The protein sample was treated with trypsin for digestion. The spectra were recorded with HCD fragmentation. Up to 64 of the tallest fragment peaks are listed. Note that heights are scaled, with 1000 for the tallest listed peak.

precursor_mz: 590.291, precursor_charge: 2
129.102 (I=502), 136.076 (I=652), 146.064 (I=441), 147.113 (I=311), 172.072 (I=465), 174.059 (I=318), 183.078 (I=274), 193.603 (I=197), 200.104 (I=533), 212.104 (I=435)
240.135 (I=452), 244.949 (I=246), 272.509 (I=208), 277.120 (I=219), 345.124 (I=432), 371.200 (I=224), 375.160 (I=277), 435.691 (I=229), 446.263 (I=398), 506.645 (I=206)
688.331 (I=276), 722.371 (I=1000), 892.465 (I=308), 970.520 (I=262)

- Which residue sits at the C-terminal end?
  Lysine (K)

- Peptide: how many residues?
  10 residues.

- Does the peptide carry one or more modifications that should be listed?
  Yes, list acetylation on the N-terminus.

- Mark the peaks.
  - 147.113: y1 +K
- 446.263: y4 +GIE
- 722.371: y6 +FE
- 174.059: b1 +(+42.01)-M
- 345.124: b3 +NG
- 129.102: y1-H2O
- 146.064: a1

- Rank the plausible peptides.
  {"(+42.01)-MNGIFEGIEK": "99%"}

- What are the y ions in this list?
  y1, y4 and y6.